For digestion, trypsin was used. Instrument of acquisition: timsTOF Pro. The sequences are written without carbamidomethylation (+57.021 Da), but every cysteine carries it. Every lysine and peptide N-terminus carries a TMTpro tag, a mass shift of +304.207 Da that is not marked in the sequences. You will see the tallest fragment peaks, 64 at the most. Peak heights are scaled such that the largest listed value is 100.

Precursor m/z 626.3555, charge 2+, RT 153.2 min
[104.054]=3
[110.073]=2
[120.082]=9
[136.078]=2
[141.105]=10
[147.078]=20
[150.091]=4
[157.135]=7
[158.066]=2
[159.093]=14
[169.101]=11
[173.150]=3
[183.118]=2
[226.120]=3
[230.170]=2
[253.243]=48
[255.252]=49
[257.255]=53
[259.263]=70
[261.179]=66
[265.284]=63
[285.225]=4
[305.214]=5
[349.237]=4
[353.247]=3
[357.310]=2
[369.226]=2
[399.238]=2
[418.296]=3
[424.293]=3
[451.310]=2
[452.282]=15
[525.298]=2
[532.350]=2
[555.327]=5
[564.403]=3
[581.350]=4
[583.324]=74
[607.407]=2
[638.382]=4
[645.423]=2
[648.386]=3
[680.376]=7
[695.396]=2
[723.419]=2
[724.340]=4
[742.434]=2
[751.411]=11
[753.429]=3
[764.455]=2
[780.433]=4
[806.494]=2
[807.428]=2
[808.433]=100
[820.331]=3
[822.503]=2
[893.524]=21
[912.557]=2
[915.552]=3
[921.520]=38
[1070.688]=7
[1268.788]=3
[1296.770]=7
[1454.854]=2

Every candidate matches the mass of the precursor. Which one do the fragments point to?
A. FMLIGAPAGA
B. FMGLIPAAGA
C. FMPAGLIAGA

C = FMPAGLIAGA. For the b and y ions, the match counts are 3 for A, 4 for B and 7 for C.

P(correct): 99%
Peak identities: y(2) +GA (147.078), b(1) +F (452.282), b(2) +M (583.324), b(3) +P (680.376), b(4) +A (751.411), b(5) +G (808.433), b(6) +L (921.520), a(1) (424.293), a(2) (555.327), a(4) (723.419), a(6) (893.524), internal-PAG (226.120), Imm-M (104.054), Imm-F (120.082), whole tag (305.214)